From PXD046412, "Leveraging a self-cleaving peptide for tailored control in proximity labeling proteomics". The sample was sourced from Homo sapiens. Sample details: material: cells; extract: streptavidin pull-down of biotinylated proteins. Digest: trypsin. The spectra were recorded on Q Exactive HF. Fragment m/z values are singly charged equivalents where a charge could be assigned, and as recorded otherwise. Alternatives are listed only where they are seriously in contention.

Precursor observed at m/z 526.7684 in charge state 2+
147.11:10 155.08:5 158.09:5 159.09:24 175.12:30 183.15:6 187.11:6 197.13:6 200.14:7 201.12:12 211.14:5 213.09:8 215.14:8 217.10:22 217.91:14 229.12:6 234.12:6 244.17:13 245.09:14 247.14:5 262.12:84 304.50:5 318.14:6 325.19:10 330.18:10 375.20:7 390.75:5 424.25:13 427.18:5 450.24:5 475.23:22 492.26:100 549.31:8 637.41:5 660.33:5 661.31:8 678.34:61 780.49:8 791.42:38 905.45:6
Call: FNIWPGYR
How sure: 99%
Formula: C52H69N13O11 | Calculated mass: 1051.5240 Da | Intensity explained: 66% | Bond coverage: 4 of 7 | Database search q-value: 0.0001 | Species: Homo sapiens
Ions assigned:
147.11 10 ?
155.08 5 int PG
158.09 5 y1-NH3
159.09 24 Imm-W
175.12 30 y1
183.15 6 ?
187.11 6 ?
197.13 6 ?
200.14 7 ?
201.12 12 ?
211.14 5 ?
213.09 8 ?
215.14 8 ?
217.10 22 ?
217.91 14 ?
229.12 6 ?
234.12 6 a2
244.17 13 ?
245.09 14 b2-NH3
247.14 5 ?
262.12 84 b2
304.50 5 ?
318.14 6 int PGY
325.19 10 ?
330.18 10 ?
375.20 7 b3
390.75 5 ?
424.25 13 ?
427.18 5 ?
450.24 5 ?
475.23 22 y4-NH3
492.26 100 y4
549.31 8 ?
637.41 5 ?
660.33 5 ?
661.31 8 y5-NH3
678.34 61 y5
780.49 8 ?
791.42 38 y6
905.45 6 ?